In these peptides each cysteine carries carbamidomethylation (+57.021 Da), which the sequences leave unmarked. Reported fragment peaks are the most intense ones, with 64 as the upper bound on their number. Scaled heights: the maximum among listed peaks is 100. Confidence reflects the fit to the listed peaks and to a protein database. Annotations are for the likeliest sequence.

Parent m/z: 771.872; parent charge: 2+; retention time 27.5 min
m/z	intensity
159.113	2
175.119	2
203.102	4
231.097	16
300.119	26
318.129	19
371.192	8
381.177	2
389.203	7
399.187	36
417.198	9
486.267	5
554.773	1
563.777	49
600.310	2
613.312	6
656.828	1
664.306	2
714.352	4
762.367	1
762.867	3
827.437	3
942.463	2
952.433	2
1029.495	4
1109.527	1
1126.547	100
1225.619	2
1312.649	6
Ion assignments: y1 +R (175.119), y4 +PVD (486.267), y5 +N (600.310), y6 +N (714.352), y7 +I (827.437), y8 +D (942.463), y9 +S (1029.495), y10 +P (1126.547), y10^2 (563.777), y11 +V (1225.619), y11^2 (613.312), y12 +S (1312.649), y12^2 (656.828), b2 +TE (231.097), b3 +S (318.129), b4 +V (417.198), y10-17 (1109.527), y10-18^2 (554.773), b3-18 (300.119), b4-18 (399.187), a2 (203.102), a4 (389.203), p-18^2 (762.867), int SVPS (371.192)
Top candidate: TESVPSDINNPVDR, probability 0.99
Intensity explained: 97%
Measured neutral mass: 1541.729 Da
Order not fixed by the main ion series: T1-E2, P11-D13

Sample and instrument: Recorded for this sample: run type: standard. Precursor fragmentation: HCD. The sample consists of synthetic peptides.